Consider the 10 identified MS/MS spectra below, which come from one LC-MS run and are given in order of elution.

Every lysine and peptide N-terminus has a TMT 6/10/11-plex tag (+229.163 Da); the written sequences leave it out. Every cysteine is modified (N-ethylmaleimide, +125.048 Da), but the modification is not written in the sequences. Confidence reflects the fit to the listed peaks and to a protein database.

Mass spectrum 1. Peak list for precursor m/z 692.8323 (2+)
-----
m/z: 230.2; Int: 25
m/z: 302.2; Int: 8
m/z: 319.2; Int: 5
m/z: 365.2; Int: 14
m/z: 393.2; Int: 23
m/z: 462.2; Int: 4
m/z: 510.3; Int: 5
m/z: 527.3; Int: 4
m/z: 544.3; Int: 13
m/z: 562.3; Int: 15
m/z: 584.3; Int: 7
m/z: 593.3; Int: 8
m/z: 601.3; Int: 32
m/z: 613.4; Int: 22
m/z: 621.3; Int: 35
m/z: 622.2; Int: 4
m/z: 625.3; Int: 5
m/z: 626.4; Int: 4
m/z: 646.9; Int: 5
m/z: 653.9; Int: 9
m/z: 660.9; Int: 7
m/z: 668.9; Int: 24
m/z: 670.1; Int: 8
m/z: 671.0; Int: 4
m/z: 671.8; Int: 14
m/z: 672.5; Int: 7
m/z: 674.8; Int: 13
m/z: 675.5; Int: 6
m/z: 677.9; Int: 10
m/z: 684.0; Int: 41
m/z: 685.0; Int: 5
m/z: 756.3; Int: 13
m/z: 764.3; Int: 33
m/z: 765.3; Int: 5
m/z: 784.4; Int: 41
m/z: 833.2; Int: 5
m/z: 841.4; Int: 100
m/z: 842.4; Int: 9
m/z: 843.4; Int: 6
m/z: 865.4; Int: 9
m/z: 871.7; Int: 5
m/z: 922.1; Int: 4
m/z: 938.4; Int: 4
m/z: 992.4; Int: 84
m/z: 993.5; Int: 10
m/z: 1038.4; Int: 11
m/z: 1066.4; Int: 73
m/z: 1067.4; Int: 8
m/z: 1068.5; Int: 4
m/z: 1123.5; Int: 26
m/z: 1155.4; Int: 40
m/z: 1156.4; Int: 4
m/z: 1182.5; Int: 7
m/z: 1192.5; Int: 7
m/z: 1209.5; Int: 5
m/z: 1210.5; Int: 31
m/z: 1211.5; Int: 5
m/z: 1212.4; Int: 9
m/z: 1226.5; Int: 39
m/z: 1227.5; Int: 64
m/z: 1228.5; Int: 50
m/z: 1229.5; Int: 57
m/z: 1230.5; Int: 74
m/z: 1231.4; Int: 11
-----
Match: YCYGPQGSR - 99%
Mass error: +4.1 ppm
Bond coverage: 8 of 8
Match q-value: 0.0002
Peak annotations: 841.4 b4, 992.4 y8, 1066.4 b6, 784.4 b3, 684.0 prec-18^2, 621.3 b2, 764.3 y7, 601.3 y6, 1210.5 b8, 1123.5 b7, 393.2 b1, 365.2 a1, 756.3 a3, 544.3 y5, 1038.4 a6, 993.5 y8+i, 842.4 b4+i, 593.3 a2, 1067.4 b6+i, 1182.5 a8, 1192.5 b8-18, 584.3 y6-17, 765.3 y7+i, 1211.5 b8+i, 319.2 y3, 622.2 b2+i, 938.4 b5, 527.3 y5-17

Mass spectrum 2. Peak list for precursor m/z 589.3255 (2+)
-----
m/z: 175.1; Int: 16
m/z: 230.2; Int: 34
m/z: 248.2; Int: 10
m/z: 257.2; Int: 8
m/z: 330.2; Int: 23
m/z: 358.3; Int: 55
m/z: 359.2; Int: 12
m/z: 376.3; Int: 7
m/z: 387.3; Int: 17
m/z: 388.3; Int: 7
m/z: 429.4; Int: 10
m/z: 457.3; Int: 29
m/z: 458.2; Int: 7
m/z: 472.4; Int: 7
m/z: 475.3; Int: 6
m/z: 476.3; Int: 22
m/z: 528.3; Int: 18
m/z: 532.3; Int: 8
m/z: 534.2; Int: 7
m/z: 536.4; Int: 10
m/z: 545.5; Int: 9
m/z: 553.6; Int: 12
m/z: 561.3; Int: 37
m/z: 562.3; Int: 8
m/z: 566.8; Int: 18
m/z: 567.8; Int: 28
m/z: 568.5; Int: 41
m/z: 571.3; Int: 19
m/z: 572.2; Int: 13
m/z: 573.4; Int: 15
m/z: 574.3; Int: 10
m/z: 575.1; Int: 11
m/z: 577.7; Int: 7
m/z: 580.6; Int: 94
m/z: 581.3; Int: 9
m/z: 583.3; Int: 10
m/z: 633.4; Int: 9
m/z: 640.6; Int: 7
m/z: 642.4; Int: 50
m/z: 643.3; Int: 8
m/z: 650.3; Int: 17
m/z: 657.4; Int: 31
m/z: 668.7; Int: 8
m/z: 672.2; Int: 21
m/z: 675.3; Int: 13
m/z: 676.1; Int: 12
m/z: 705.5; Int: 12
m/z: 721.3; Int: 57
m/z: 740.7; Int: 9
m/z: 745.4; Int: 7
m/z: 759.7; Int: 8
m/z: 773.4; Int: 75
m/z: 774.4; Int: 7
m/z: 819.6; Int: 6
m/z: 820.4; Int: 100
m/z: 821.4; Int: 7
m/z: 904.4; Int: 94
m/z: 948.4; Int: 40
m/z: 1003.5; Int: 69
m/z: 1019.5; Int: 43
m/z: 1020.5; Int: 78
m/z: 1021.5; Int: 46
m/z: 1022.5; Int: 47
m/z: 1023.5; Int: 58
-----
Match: QVANMMVR - 99%
Mass error: +4.6 ppm
Bond coverage: 7 of 7
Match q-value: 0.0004
Peak annotations: 820.4 y7, 580.6 prec-18^2, 904.4 b6, 773.4 b5, 1003.5 b7, 721.3 y6, 358.3 b1, 642.4 b4, 457.3 b2, 330.2 a1, 528.3 b3, 387.3 y3-18, 650.3 y5, 175.1 y1, 359.2 b1+i, 536.4 y4, 429.4 a2, 643.3 b4+i, 257.2 y2-17, 745.4 a5, 821.4 y7+i, 774.4 b5+i, 458.2 b2+i

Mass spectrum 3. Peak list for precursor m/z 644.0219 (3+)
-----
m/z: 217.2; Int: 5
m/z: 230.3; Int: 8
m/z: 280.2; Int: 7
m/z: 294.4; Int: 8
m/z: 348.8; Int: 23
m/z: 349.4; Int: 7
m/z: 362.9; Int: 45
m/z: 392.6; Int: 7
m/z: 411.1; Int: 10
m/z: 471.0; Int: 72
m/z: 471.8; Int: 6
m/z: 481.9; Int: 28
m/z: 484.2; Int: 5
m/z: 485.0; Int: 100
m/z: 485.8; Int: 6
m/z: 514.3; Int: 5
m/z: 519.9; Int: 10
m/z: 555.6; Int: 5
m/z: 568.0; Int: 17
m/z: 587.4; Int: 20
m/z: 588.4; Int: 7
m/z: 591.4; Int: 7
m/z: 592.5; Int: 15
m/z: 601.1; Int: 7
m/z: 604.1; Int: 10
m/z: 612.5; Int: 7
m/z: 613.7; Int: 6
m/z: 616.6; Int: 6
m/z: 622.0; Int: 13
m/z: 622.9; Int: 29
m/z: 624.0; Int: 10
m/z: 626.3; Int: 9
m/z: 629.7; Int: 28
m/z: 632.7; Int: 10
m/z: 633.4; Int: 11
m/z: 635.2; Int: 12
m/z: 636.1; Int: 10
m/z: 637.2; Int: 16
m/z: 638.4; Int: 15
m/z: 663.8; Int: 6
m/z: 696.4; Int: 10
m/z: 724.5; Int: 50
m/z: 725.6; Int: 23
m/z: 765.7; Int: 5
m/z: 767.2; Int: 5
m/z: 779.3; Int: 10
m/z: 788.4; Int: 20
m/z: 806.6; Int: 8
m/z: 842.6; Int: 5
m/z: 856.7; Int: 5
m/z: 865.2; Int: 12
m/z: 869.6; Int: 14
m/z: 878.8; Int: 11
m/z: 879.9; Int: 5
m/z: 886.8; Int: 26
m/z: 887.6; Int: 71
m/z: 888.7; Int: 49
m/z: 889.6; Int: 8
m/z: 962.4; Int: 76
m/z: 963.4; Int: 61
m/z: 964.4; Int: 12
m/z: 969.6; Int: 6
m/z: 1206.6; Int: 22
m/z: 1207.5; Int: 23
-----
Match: KHPFPCPTTYR - 99%
Mass error: +5.3 ppm
Bond coverage: 5 of 10
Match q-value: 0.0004
Peak annotations: 485.0 b4^2, 962.4 y7, 724.5 b2, 362.9 b2^2, 481.9 y7^2, 725.6 b2+i, 1206.6 y9, 587.4 b1, 788.4 b9-17^2 or b9-18^2, 637.2 y5, 869.6 b10-18^2, 878.8 b10^2, 604.1 y9^2, 294.4 b1^2, 588.4 b1+i

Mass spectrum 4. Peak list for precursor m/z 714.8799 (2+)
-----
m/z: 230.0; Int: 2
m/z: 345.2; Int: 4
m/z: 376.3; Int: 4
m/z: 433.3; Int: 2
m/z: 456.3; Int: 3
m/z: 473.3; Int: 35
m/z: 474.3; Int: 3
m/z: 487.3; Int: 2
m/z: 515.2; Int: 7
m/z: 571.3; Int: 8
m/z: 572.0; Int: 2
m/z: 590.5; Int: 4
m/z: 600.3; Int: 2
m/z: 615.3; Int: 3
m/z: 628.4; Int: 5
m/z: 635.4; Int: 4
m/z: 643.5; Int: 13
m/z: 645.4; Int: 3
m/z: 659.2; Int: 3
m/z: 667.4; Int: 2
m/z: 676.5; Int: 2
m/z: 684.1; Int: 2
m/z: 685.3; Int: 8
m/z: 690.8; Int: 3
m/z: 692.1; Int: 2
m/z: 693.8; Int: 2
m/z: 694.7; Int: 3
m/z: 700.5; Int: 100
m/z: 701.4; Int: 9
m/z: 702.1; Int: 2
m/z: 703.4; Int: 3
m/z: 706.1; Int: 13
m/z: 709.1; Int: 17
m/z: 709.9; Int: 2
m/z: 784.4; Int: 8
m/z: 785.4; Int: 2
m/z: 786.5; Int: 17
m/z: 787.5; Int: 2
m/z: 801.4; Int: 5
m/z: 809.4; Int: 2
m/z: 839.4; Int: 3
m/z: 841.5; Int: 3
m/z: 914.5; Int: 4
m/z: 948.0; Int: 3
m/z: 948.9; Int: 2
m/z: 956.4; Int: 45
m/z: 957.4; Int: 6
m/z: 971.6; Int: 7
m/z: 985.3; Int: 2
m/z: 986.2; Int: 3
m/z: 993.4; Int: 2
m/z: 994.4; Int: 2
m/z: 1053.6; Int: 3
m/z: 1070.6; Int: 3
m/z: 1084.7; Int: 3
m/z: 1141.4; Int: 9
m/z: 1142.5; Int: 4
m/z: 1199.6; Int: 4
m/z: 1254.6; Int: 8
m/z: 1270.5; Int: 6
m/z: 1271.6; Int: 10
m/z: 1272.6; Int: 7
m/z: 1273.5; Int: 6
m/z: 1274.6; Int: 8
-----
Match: GCLGVGDNALR - 99%
Mass error: +4.1 ppm
Bond coverage: 9 of 10
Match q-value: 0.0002
Peak annotations: 956.4 b7, 473.3 y4, 706.1 prec-18^2, 1141.4 b9, 571.3 y5-17, 685.3 b4, 1254.6 b10, 515.2 b2, 957.4 b7+i, 801.4 y8, 628.4 b3, 914.5 y9, 645.4 y6, 1070.6 b8, 456.3 y4-17, 474.3 y4+i, 841.5 b6, 667.4 b4-18, 600.3 a3

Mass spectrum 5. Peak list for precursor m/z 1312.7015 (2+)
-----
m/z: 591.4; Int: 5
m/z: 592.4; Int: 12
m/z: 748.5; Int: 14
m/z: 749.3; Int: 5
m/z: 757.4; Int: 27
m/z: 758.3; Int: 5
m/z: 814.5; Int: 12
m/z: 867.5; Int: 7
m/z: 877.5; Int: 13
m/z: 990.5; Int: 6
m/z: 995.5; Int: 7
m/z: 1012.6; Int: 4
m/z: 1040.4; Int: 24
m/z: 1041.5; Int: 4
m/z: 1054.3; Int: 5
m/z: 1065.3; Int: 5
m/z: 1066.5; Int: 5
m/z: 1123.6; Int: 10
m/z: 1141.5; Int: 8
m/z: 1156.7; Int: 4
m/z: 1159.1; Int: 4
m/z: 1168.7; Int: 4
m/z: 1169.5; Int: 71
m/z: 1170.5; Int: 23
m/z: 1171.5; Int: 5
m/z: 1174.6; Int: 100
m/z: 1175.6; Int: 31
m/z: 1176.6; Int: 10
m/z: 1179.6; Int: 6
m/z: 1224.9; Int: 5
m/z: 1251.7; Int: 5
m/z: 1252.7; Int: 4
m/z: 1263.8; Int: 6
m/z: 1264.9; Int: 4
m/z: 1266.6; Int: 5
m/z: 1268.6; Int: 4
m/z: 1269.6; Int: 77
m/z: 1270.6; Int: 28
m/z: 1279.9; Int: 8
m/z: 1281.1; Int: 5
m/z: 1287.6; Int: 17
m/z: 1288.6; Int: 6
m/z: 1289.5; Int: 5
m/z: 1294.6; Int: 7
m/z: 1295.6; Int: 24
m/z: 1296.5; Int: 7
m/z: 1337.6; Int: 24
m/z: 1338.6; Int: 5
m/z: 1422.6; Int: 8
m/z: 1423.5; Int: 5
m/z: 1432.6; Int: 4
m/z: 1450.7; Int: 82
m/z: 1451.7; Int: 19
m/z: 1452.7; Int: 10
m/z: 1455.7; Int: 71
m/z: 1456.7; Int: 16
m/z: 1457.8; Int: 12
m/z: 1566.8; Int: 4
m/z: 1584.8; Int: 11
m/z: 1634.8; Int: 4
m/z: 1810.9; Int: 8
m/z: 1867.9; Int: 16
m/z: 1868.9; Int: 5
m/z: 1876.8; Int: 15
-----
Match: GVAGGGEGPEEPALPSLEGVSEK - 99%
Mass error: +5.2 ppm
Bond coverage: 11 of 22
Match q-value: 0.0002
Peak annotations: 1174.6 y9, 1450.7 b14, 1269.6 y10-18, 1169.5 b11, 1455.7 y12, 1175.6 y9+i, 1270.6 y10-18+i, 757.4 b7, 1337.6 b13, 1040.4 b10, 1170.5 b11+i, 1451.7 b14+i, 1287.6 y10, 1456.7 y12+i, 1867.9 y16, 1876.8 b18, 748.5 y5, 877.5 y6, 814.5 b8, 592.4 y3, 1584.8 y13, 1810.9 y15, 1141.5 a11, 1422.6 a14, 990.5 y7, 1288.6 y10+i, 1868.9 y16+i, 1338.6 b13+i, 758.3 b7+i, 749.3 y5+i, 1266.6 b12, 1041.5 b10+i, 1634.8 b16, 1012.6 a10, 1432.6 b14-18, 1566.8 y13-18, 1156.7 y9-18

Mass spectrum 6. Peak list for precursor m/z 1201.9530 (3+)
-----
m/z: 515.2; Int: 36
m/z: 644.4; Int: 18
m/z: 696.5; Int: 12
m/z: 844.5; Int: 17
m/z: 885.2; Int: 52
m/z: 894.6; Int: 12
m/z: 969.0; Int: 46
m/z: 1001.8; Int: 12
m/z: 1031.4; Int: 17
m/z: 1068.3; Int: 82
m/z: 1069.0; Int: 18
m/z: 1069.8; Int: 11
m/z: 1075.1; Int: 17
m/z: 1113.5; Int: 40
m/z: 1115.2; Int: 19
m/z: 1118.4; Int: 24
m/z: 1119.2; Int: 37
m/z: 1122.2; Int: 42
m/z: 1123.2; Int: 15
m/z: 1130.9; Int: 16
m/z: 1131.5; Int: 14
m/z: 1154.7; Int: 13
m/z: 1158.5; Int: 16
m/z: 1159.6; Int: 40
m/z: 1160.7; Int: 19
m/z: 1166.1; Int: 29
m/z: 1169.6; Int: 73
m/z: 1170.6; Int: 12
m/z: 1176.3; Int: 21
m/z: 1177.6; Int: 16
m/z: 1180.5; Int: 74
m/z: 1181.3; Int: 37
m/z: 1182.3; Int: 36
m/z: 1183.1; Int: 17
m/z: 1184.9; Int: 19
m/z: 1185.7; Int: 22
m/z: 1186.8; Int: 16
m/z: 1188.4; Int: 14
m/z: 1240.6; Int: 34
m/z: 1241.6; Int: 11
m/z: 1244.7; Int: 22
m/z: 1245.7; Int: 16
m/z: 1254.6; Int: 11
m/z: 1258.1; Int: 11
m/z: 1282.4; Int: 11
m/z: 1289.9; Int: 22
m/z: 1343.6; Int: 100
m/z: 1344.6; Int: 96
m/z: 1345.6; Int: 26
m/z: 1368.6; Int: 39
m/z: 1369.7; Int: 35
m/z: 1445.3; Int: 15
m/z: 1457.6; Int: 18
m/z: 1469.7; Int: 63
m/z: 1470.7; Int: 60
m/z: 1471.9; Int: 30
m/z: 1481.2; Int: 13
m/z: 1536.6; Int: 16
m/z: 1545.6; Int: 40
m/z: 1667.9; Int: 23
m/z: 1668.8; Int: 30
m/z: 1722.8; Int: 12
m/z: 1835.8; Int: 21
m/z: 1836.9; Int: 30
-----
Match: QQPIGDASTLQTPTPAPQSIPSDSLSLEPENR - 90%
Mass error: +2.9 ppm
Bond coverage: 12 of 31
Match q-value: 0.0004
Peak annotations: 1343.6 y12, 1344.6 y12+i, 1068.3 y20^2, 1469.7 b12, 1470.7 b12+i, 885.2 y16^2, 969.0 y18^2, 1122.2 b20-18^2, 1545.6 b28^2, 1159.6 y10, 1368.6 b11 or y26^2, 515.2 y4, 1240.6 b10, 1118.4 y21^2, 1667.9 b14, 1289.9 y24^2, 1835.8 b16, 1160.7 y10+i, 1031.4 b18^2, 1130.9 b20^2, 1481.2 b27^2, 696.5 b4, 1241.6 b10+i

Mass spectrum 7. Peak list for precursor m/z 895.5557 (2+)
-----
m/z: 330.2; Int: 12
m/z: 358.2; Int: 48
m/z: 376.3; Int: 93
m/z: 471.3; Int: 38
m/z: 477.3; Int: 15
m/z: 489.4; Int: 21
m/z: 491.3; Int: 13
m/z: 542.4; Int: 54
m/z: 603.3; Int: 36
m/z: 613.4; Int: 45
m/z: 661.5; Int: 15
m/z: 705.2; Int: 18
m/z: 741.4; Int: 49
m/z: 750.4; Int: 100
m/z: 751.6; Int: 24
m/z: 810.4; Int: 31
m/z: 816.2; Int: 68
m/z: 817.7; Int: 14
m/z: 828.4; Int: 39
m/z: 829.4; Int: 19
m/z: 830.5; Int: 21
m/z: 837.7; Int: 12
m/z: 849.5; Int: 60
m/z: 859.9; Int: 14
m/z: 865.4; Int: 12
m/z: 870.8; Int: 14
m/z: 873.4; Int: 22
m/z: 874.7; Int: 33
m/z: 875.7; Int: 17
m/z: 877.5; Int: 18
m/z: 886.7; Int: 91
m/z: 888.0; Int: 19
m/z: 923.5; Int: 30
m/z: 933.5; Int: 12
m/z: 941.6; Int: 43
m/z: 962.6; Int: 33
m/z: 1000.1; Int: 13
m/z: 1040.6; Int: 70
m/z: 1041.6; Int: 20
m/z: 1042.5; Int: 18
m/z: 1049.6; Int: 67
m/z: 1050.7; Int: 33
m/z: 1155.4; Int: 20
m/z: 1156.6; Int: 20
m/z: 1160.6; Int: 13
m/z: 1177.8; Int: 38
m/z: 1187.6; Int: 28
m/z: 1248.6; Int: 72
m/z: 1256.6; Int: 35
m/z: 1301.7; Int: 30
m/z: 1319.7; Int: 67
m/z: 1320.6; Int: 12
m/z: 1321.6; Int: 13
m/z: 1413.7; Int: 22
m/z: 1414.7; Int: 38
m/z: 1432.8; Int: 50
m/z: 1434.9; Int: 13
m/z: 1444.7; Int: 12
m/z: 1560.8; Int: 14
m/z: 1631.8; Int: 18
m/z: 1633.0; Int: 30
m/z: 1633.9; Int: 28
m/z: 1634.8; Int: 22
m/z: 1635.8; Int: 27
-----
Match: QLAAQSLVFNLK - 99%
Mass error: +5.6 ppm
Bond coverage: 11 of 11
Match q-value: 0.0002
Peak annotations: 750.4 y4, 376.3 y1, 886.7 prec-18^2, 1248.6 y9, 1040.6 b8, 1319.7 y10, 1049.6 y7, 849.5 y5, 542.4 b3, 1432.8 y11, 741.4 b5, 358.2 b1, 613.4 b4, 941.6 b7, 828.4 b6, 471.3 b2, 1177.8 y8, 1414.7 b11, 603.3 y3, 962.6 y6, 1050.7 y7+i, 810.4 b6-18, 1301.7 b10, 923.5 b7-18, 1187.6 b9, 751.6 y4+i, 489.4 y2, 1041.6 b8+i, 829.4 b6+i, 1160.6 y8-17, 330.2 a1, 1320.6 y10+i

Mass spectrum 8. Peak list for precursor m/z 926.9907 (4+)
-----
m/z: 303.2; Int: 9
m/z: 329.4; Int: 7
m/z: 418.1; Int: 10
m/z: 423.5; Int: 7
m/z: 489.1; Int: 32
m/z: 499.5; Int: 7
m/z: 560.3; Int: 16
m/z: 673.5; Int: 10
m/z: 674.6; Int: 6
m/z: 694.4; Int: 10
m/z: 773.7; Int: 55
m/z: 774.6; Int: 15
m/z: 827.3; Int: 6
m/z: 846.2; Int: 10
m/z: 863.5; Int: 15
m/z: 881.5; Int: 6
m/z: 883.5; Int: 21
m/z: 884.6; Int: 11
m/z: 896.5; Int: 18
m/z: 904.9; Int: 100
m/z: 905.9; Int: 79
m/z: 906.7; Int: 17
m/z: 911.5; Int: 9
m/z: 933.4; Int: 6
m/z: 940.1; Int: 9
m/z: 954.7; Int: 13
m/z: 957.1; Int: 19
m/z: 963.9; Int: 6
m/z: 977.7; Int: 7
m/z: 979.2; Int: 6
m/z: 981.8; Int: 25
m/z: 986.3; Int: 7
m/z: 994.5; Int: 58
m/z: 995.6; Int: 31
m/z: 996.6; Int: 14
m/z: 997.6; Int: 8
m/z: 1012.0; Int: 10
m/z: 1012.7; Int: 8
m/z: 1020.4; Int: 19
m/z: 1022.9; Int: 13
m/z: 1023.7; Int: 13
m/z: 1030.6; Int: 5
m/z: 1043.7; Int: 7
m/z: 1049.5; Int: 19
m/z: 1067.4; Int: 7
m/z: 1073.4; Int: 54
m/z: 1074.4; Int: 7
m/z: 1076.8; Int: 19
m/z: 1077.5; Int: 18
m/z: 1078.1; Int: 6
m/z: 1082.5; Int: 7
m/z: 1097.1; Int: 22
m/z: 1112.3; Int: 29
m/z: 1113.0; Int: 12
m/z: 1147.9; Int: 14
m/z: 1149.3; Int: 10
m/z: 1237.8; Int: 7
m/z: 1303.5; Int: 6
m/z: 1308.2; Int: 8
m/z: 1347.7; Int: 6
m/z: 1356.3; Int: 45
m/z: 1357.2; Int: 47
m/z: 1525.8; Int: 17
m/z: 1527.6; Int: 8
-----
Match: VLGPPTSIPPKPPGPVTMDSESEEMLAADQR - 99%
Mass error: +3.5 ppm
Bond coverage: 13 of 30
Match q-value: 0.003
Peak annotations: 904.9 y23^3, 994.5 b8, 773.7 b11^2, 1356.3 y23^2, 489.1 y4, 995.6 b8+i, 560.3 y5, 863.5 b7-18, 1022.9 y19-18^2, 1113.0 b18^2, 673.5 y6, 1149.3 y10, 418.1 y3, 303.2 y2, 329.4 b1, 499.5 b3, 933.4 y8, 674.6 y6+i, 881.5 b7

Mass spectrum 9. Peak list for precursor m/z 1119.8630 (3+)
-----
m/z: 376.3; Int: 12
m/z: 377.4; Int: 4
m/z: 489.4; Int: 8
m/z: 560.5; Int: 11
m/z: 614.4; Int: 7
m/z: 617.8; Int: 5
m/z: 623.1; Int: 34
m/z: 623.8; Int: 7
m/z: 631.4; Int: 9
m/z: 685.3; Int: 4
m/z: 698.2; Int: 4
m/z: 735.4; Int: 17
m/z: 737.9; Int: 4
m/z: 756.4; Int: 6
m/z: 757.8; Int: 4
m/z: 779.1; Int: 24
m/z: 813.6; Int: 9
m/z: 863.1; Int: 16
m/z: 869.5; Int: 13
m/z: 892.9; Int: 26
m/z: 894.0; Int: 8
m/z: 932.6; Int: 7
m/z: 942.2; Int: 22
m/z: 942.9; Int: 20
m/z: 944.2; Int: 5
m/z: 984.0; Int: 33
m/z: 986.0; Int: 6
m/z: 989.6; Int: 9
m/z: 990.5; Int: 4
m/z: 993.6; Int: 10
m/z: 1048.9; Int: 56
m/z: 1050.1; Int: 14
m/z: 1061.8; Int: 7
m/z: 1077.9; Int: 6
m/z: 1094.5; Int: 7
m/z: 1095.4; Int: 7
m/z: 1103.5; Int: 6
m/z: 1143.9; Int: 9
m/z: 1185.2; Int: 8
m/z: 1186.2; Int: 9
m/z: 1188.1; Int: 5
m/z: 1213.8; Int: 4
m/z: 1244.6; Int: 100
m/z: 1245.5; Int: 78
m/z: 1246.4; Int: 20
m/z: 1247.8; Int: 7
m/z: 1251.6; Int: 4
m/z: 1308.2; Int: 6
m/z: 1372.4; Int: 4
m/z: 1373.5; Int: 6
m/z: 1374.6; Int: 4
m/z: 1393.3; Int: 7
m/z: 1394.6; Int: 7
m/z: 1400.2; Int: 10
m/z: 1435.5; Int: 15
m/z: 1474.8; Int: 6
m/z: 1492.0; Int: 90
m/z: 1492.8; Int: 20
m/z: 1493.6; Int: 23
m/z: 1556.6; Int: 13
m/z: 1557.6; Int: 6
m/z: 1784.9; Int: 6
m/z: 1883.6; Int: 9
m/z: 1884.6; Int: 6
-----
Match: M(ox)TEQPMMCAYCVTEPSAGSDVAAIK - 90%
Mass error: +4.7 ppm
Bond coverage: 11 of 24
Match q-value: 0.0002
Peak annotations: 1244.6 y11, 1492.0 b24^2, 1245.5 y11+i, 1048.9 b14-18^2, 623.1 y11^2, 984.0 b13-18^2, 735.4 b4, 1435.5 b23^2, 1556.6 b10, 376.3 y1, 560.5 y3, 989.6 y8, 631.4 y4, 489.4 y2, 1185.2 b17^2, 932.6 y7, 1094.5 b7, 614.4 y4-17, 1557.6 b10+i, 1474.8 y13, 1213.8 b18^2, 990.5 y8+i, 737.9 y13^2

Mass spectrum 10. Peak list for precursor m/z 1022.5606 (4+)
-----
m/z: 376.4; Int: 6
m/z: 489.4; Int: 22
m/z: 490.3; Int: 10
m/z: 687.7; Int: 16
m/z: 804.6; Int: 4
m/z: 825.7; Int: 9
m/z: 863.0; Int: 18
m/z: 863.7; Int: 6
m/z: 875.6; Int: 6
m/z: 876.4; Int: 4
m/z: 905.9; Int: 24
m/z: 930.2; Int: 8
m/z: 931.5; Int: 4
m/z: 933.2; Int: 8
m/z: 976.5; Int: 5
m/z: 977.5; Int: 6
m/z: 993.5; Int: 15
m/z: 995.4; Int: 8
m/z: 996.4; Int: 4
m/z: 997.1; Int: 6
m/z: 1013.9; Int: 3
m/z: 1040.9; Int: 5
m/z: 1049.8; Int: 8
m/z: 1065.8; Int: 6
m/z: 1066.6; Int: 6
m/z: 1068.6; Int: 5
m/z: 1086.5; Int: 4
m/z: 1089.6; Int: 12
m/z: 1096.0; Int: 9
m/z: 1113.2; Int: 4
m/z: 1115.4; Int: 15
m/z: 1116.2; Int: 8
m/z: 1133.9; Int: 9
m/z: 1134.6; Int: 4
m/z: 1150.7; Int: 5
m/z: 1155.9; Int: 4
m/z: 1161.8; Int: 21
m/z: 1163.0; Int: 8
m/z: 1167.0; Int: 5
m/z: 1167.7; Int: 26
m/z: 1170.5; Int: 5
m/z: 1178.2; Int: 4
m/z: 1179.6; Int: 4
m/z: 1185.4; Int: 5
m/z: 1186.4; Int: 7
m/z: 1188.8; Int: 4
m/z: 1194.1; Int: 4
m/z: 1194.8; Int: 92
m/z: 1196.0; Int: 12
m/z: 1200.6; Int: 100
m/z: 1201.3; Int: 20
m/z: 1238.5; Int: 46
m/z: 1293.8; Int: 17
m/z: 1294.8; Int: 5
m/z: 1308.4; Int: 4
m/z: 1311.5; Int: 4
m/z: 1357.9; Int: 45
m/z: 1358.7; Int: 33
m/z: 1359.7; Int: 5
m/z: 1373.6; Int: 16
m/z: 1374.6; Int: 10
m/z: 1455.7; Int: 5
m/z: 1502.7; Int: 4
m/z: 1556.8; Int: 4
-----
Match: LHLGIPEAVFVEDVDSFMKQPGNETADTVLK - 90%
Mass error: +4.3 ppm
Bond coverage: 10 of 30
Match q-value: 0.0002
Peak annotations: 1200.6 b29^3, 1238.5 b30^3, 1357.9 b20^2, 905.9 b20^3, 489.4 y2, 863.0 b19^3, 1293.8 b19^2, 1373.6 y11, 687.7 y11^2, 1115.4 b18^2, 490.3 y2+i, 1374.6 y11+i, 825.7 b13^2, 1133.9 b27^3, 930.2 y13^2, 1049.8 b17^2, 875.6 y6, 376.4 y1, 876.4 y6+i, 804.6 y5

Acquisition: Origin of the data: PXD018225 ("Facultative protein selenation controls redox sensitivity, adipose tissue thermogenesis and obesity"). The material is from Mus musculus. The peptides result from digestion with trypsin. The measurements used LTQ Orbitrap Velos as the mass spectrometer and CID for fragmentation. The fragment scans are low resolution (about ±0.5 m/z).